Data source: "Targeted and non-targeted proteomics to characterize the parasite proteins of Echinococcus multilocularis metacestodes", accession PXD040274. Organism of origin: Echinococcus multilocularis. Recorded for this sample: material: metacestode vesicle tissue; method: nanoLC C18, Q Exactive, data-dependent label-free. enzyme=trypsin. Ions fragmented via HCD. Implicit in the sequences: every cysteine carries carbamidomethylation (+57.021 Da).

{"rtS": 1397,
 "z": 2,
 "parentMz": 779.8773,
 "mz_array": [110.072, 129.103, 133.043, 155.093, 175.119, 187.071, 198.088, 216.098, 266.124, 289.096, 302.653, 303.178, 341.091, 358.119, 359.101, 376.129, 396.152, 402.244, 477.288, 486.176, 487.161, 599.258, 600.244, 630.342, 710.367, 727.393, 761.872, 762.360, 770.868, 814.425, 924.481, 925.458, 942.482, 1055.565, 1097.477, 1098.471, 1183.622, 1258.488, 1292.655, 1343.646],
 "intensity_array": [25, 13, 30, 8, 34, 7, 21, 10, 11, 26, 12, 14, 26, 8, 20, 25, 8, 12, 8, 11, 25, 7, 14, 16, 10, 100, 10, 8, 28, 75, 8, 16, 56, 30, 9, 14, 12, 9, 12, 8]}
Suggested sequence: QSCQLQSPPMVQR
Est. probability: 0.99
Other candidates: none in contention
Mods: only the fixed ones | Formula: C63H107N21O21S2 | Calculated monoisotopic mass: 1557.7392 Da | Residues the ladder does not order: Q1-S2, P9-M10
Annotation:
- 133.043: C(cam) immonium
- 175.119: y1
- 198.088: b2-H2O
- 216.098: b2
- 289.096: int. CQ
- 303.178: y2
- 358.119: b3-H2O
- 359.101: b3-NH3
- 376.129: b3
- 402.244: y3
- 486.176: b4-H2O
- 487.161: b4-NH3
- 599.258: b5-H2O
- 600.244: b5-NH3
- 630.342: y5
- 710.367: y6-NH3
- 727.393: y6
- 770.868: p-H2O^2+
- 814.425: y7
- 924.481: y8-H2O
- 925.458: y8-NH3
- 942.482: y8
- 1055.565: y9
- 1183.622: y10
- 1343.646: y11